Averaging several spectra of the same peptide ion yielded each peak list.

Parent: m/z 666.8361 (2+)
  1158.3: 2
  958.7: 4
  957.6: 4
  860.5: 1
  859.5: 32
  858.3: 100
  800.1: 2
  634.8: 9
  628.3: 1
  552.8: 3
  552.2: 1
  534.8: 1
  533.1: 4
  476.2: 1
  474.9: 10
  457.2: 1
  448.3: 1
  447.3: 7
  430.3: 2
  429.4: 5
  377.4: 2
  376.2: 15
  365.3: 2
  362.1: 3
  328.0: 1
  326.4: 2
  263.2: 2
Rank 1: LDM(ox)VPVEC(cam)VVR
Confidence in the match: 99%
Other candidates: n/a
Chemical formula: C56H97N15O18S2; Matched intensity: 69%; Protein: Phosphoribosylaminoimidazole-succinocarboxamide synthase (purC, P0A7D7); Location: 84-94; Organism: Escherichia coli; Order taken from the database: L1-D2, P5-E7, C8-R11
Ions assigned: 858.3 -> y7, 376.2 -> b3, 474.9 -> b4, 447.3 -> a4, 429.4 -> y7 2+, 533.1 -> y4, 957.6 -> y8, 552.8 -> y9 2+, 377.4 -> b3 isotope

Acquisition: Derived from Escherichia coli. Tandem mass spectra were obtained by CID. Fragment tolerance: 0.5 m/z.